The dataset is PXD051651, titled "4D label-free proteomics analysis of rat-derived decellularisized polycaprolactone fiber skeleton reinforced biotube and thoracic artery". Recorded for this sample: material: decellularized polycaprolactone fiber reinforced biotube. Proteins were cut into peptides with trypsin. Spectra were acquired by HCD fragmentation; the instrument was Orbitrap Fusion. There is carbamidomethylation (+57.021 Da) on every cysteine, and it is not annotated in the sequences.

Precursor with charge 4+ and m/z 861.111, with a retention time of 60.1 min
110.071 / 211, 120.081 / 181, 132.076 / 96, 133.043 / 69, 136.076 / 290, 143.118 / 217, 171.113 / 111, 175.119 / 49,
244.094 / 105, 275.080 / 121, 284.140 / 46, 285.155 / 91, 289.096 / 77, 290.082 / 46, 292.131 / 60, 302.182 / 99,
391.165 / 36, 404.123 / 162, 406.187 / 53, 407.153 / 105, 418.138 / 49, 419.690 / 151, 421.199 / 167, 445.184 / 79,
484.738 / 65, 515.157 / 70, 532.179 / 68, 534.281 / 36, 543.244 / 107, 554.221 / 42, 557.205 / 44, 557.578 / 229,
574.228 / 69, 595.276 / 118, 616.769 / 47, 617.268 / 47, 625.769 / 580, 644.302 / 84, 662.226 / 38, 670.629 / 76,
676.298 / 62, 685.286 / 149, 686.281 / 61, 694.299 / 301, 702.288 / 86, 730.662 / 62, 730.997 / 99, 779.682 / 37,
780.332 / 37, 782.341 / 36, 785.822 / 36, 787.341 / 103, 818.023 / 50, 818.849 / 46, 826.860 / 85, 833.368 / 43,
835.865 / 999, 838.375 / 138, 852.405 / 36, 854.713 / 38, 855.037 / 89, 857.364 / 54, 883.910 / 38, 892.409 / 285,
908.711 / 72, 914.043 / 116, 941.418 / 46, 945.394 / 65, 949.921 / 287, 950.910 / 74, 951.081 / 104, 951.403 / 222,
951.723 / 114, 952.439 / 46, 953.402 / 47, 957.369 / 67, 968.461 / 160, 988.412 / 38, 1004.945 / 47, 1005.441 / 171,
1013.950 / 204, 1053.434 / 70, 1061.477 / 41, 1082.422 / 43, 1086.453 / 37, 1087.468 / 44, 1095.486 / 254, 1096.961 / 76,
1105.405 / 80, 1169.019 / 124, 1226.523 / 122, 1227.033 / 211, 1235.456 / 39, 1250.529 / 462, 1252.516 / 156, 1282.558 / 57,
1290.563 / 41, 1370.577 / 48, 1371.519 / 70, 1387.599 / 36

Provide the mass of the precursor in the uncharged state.
Evaluating 4 × (m/z − 1.00728) gives 3440.415 Da.

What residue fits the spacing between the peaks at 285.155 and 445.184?
The gap equals 160.029 and corresponds to cysteine (C) with carbamidomethylation, which has a residue mass of 160.031.

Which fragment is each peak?
835.865 (y14++), 625.769 (y11++), 1250.529 (y11), 694.299 (y12++), 136.076 (Imm-Y), 949.921 (y16++), 892.409 (y15++), 1095.486 (y18++), 557.578 (y14+++), 143.118 (a2), 1227.033 (y20++ isotope), 110.071 (Imm-H), 1013.950 (y17++), 120.081 (Imm-F), 1005.441 (y17-NH3++), 421.199 (internal-PWH), 404.123 (internal-NCE), 419.690 (y7++), 685.286 (y12-H2O++), 838.375 (y7), 1169.019 (y19++), 1226.523 (y20++), 275.080 (internal-NC), 595.276 (y15+++), 914.043 (y22+++), 171.113 (b2), 543.244 (y4), 244.094 (internal-QD), 407.153 (internal-YQD), 787.341 (y13++), 730.997 (y18+++ isotope), 285.155 (b3), 702.288 (b6), 826.860 (y14-H2O++), 644.302 (y5), 1105.405 (b9), 445.184 (b4), 289.096 (internal-QC), 133.043 (Imm-C(cam)), 574.228 (b5), 532.179 (internal-NCEQ), 676.298 (y17+++), 730.662 (y18+++), 292.131 (internal-YQ), 406.187 (y3), 818.023 (y20+++), 175.119 (y1), 418.138 (internal-CEQ), 1370.577 (y22++), 616.769 (y11-H2O++), 617.268 (y11-H2O++ isotope), 1004.945 (y17-H2O++), 953.402 (y8), 941.418 (y16-NH3++), 284.140 (internal-PW), 290.082 (internal-CE), 557.205 (b5-NH3), 554.221 (internal-QDFY), 1290.563 (y21++), 1235.456 (b10-NH3), 779.682 (y19+++), 534.281 (internal-LPWH), 1387.599 (y12)

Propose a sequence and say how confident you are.
GLNCEQCQDFYQDLPWHPAEDGHTHACR
Reliability: 0.99
Other contenders: none close

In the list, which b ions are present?
b2, b3, b4, b5, b6 and b9.

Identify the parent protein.
Laminin subunit beta-2 (Lamb2, P15800), residues 321 to 348.